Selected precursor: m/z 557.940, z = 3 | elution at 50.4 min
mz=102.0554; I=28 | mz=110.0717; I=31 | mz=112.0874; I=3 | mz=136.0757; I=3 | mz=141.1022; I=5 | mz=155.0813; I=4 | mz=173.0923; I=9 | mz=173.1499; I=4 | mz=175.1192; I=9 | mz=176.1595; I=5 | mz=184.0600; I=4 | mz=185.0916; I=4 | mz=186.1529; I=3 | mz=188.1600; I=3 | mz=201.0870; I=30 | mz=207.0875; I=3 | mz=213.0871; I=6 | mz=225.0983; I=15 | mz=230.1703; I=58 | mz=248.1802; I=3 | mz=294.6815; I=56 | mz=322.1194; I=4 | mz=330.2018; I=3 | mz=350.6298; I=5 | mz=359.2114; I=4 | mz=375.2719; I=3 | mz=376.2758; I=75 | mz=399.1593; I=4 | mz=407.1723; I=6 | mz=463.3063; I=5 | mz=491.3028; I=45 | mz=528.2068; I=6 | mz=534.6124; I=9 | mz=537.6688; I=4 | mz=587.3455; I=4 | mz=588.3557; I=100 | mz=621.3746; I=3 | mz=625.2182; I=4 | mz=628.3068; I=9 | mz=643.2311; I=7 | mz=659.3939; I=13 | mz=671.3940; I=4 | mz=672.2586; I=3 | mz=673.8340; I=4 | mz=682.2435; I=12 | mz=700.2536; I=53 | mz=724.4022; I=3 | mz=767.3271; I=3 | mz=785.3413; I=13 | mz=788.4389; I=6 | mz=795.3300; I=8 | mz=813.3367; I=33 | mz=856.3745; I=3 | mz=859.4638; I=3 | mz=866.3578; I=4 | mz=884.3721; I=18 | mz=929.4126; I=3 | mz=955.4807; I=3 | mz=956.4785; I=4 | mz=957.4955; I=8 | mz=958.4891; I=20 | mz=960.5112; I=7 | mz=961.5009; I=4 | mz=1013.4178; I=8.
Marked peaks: {"588.3557": "y3", "376.2758": "y1", "230.1703": "intact tag", "294.6815": "y3²⁺", "700.2536": "b7", "491.3028": "y2", "813.3367": "b8", "110.0717": "imm(H)", "201.0870": "int AE", "102.0554": "imm(E)", "884.3721": "b9", "225.0983": "b2", "659.3939": "y4", "785.3413": "a8", "682.2435": "b7-H2O", "173.0923": "int AE-CO", "795.3300": "b8-H2O", "1013.4178": "b10", "643.2311": "b6", "788.4389": "y5", "407.1723": "b8²⁺", "528.2068": "b5", "213.0871": "int PD", "350.6298": "b7²⁺", "185.0916": "int PD-CO", "625.2182": "b6-H2O", "322.1194": "b6²⁺", "399.1593": "b4", "866.3578": "b9-H2O", "330.2018": "y4²⁺", "672.2586": "a7", "207.0875": "b2-H2O", "856.3745": "a9"}
Putative peptide: HSSSEDGLAEAPDK[TMT6plex] 99%
Elemental formula: C66[13C]4H111N18[15N]O28
Calculated mass: 1670.7950 Da
Intensity explained: 81%
Bonds covered: 11 of 13
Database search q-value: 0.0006
Stretches of unproven order: H1-S2

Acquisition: Species sampled: Canis lupus familiaris. Recorded for this sample: material: cerebrospinal fluid. The enzyme used for digestion was trypsin. For these measurements the instrument was Q Exactive Plus.